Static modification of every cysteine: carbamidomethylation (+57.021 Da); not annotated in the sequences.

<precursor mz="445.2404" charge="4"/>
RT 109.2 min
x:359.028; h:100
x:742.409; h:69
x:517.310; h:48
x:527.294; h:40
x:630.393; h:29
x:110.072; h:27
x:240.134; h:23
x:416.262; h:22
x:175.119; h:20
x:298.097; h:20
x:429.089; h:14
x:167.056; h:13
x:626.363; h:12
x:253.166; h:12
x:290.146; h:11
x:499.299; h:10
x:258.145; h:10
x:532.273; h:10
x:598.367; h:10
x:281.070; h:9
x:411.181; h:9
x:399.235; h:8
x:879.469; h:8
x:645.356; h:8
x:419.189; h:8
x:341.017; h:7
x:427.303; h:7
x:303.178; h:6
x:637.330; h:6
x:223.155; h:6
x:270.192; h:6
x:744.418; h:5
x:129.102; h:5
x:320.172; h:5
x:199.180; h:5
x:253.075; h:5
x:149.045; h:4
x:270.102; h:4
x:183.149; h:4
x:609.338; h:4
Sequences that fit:
1. LREQVLCHPLLEDR - confident
Chemical formula: C76H128N24O23S; Monoisotopic mass: 1776.9305 Da; Error: +1.1 ppm; Intensity explained: 43%; Taxon: Homo sapiens; Observed mass: 1776.932 Da; Residues whose order the peaks leave open: L1-R2, L6-C7
Assigned peaks: 110.072 [imm. H], 175.119 [y1], 253.166 [b2-NH3], 270.192 [b2], 290.146 [y2], 399.235 [b3], 411.181 [internal LCH], 419.189 [y3], 499.299 [a4], 527.294 [b4], 532.273 [y4], 598.367 [a5], 609.338 [b5-NH3], 626.363 [b5], 645.356 [y5], 742.409 [y6], 879.469 [y7]

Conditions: Source species: Homo sapiens. Experimental condition: strain: HEK293T; material: cells; method: Q Exactive, data-dependent MS/MS. The peptides result from digestion with trypsin. Which fragmentation method? HCD.